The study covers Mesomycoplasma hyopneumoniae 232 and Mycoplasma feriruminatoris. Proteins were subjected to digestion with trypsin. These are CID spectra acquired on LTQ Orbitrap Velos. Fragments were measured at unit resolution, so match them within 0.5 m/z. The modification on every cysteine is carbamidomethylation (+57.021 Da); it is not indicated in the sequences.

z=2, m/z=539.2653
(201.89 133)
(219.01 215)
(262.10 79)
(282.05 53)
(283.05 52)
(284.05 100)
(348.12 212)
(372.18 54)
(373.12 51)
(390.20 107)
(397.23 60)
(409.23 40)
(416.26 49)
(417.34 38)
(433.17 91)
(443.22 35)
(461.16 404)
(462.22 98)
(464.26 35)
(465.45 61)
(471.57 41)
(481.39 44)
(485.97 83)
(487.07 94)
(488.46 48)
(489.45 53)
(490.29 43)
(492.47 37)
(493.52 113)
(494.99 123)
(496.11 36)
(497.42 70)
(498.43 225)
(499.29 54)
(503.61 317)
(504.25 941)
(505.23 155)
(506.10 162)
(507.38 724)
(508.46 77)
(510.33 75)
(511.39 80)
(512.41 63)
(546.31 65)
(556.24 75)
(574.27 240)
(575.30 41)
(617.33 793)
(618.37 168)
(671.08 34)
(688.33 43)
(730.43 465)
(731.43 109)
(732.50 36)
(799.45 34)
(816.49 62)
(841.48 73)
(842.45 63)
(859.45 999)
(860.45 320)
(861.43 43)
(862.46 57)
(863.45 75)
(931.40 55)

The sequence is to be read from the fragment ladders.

The precursor has m/z 539.2653 and charge 2+, which gives a neutral mass of 1076.516 Da.

Take water plus a proton (19.018) as the start and read the y series from the C-terminus:
y2 262.10: +243.08 = a gap that could be D + K/Q, or E + N, or G + W, or R + S
y3 390.20: +128.10 = K/Q
y4 504.25: +114.05 = N
y5 617.33: +113.08 = L/I
y6 730.43: +113.10 = L/I
y7 859.45: +129.02 = E
Beyond the last y ion, up to the whole peptide (MH+): 218.07 = a gap that could be A + F, or A + M(+15.99), or M + S

b series from the N-terminal end, starting value H+ (1.007):
b2 219.01: +218.00 = a gap that could be A + F, or A + M(+15.99), or M + S
b3 348.12: +129.11 = E
b4 461.16: +113.04 = L/I
b5 574.27: +113.11 = L/I
b6 688.33: +114.06 = N
b7 816.49: +128.16 = K/Q
b8 931.40: +114.91 = D
What is left from the last b ion to MH+ less water: 128.11 = K/Q

Sequence with mass gaps: (218.00 Da)ELLN(K/Q)D(K/Q). L is written for L/I.

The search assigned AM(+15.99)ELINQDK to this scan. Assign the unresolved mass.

The gap of 218.00 is AM(+15.99), calculated 218.073.
Its calculated mass is 1076.517 Da, and the precursor gives 1076.516.

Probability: 99%
Peak annotations: y2 +DK at 262.10 | y3 +Q at 390.20 | y4 +N at 504.25 | y5 +I at 617.33 | y6 +L at 730.43 | y7 +E at 859.45 | y8(2+) +M(+15.99) at 503.61 | b2 +AM(+15.99) at 219.01 | b3 +E at 348.12 | b4 +L at 461.16 | b5 +I at 574.27 | b6 +N at 688.33 | b7 +Q at 816.49 | b8 +D at 931.40 | y3-H2O at 372.18 | y7-H2O at 841.48 | y8-H2O(2+) at 494.99 | b4-H2O at 443.22 | b5-H2O at 556.24 | b7-NH3 at 799.45 | a4 at 433.17 | a5 at 546.31 | b4+i at 462.22 | y4+i at 505.23 | b5+i at 575.30 | y5+i at 618.37 | y6+i at 731.43 | y7+i at 860.45